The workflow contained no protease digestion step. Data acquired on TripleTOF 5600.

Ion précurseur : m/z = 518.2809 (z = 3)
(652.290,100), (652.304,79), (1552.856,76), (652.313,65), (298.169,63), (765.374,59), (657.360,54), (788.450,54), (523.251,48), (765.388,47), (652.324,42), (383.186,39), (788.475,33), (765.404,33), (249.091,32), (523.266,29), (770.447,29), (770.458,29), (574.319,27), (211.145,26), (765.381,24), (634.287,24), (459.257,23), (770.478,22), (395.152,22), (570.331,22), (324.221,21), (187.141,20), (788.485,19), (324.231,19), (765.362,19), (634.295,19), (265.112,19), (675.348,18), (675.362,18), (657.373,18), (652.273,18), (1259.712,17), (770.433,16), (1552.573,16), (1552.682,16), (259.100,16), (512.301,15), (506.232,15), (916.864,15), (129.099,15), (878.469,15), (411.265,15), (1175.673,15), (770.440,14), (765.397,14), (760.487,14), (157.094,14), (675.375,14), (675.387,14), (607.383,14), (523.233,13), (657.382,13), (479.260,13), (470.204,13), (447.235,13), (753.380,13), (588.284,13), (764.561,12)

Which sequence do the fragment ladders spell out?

Precursor neutral mass is 1551.821 Da (m/z 518.2809, charge state 3+).

y ladder, read from the C-terminal end, beginning with water plus a proton (19.018):
y 395.152: +376.134 = residues not identified by this step
y 523.251: +128.099 = K
y 652.304: +129.053 = E
y 765.381: +113.077 = L/I
y 878.469: +113.088 = L/I
Interval from the last y ion to the full peptide (MH+): 674.36 = residues not identified by this step

Starting from a proton (1.007), the b series reads from the N-terminus:
b 298.169: +297.162 = residues not identified by this step
b 411.265: +113.096 = L/I
b 574.319: +163.054 = Y
b 675.375: +101.056 = T
b 788.450: +113.075 = L/I
b 1259.712: +471.262 = residues not identified by this step
Subtracting water and the last b ion from MH+: 275.11 = a gap that could be M(+15.99) + Q

Joining the ladders at b 1259.712 and y 395.152: 101.03 = T

Sequence with mass gaps: {297.162}LYTLLEKT{275.11}. Any L could be I.

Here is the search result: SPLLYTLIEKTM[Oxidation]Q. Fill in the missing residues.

297.162: SPL, 297.169 by calculation
275.11: M[Oxidation]Q, 275.094 by calculation
Its calculated mass is 1551.822 Da, and the precursor gives 1551.821.

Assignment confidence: 99%
Fragment assignments: [(157.094, "a2"), (298.169, "b3"), (324.231, "int. PLL"), (383.186, "y6^2"), (395.152, "y3"), (411.265, "b4"), (459.257, "y4-CH4SO"), (506.232, "y4-NH3"), (523.251, "y4"), (574.319, "b5"), (634.287, "y5-H2O"), (652.304, "y5"), (657.360, "b6-H2O"), (675.375, "b6"), (765.381, "y6"), (770.447, "b7-H2O"), (788.450, "b7"), (878.469, "y7"), (1259.712, "b11")]